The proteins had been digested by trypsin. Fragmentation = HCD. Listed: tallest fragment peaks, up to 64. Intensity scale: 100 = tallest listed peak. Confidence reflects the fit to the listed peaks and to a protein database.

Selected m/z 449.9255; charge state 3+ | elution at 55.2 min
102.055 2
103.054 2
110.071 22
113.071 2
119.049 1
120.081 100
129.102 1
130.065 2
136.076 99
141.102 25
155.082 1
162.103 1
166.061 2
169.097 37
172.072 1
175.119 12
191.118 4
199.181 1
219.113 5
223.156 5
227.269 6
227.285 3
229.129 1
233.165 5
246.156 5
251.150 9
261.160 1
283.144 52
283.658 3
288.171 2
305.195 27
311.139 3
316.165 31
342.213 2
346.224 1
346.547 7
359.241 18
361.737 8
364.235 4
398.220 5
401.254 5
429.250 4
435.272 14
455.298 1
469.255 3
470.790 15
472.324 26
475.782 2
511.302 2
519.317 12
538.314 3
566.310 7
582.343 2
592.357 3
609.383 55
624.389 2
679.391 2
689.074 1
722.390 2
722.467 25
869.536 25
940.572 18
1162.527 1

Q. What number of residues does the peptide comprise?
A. The peptide is 11 residues long.

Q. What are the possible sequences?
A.
1. FYPAFIHILAR - 0.99

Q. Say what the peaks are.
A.
  120.081 imm. F
  136.076 imm. Y
  609.383 y5
  283.144 a2
  169.097 int. PA
  316.165 int. PAF
  305.195 y5++
  472.324 y4
  141.102 int. PA-CO
  869.536 y7
  722.467 y6
  110.071 imm. H
  940.572 y8
  359.241 y3
  470.790 y8++
  435.272 y7++
  519.317 y9++
  175.119 y1
  251.150 int. IH
  361.737 y6++
  346.547 y9+++
  566.310 int. PAFIH
  219.113 int. AF
  398.220 int. FIH
  223.156 int. IH-CO
  233.165 int. FI-CO
  246.156 y2
  429.250 int. PAFI
  191.118 int. AF-CO
  364.235 int. IHI
  311.139 b2
  592.357 y5-NH3
  469.255 int. AFIH
  679.391 int. PAFIHI
  511.302 int. FIHI
  342.213 y3-NH3
  229.129 y2-NH3
  455.298 y4-NH3
  261.160 int. FI